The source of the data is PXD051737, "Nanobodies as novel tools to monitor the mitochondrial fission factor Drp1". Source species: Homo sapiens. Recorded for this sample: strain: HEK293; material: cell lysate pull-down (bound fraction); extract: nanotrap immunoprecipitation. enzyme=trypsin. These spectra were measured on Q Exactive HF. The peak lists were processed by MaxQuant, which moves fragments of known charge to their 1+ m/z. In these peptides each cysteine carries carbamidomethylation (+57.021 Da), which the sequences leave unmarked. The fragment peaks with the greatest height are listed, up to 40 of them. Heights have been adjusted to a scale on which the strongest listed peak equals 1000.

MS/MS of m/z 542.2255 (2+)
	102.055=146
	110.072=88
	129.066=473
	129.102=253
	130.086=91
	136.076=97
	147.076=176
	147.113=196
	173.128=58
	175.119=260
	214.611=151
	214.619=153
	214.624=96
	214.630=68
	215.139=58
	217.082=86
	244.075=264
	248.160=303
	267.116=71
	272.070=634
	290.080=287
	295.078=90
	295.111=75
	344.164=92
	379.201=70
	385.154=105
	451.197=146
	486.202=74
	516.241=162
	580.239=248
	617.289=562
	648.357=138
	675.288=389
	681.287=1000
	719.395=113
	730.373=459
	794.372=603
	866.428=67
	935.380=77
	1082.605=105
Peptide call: ECLTEM(ox)ER
Estimated probability: 0.99
Competing matches: -
Modified residues: oxidation on M6
Molecular formula: C41H70N12O18S2
Theoretical neutral mass: 1082.4372 Da
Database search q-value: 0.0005
Protein: Glucose-induced degradation protein 8 homolog (GID8, Q9NWU2)
Residues: 138-145
Order taken from the database: E1-C2, M6-E7
Annotated peaks: a1 at 102.055 | y1 at 175.119 | int(LT) at 215.139 | b2-H2O at 272.070 | b2 at 290.080 | b3-H2O at 385.154 | y3 at 451.197 | b4-H2O at 486.202 | y4-CH4SO at 516.241 | y4 at 580.239 | y5-CH4SO at 617.289 | y5 at 681.287 | y6-CH4SO at 730.373 | y6 at 794.372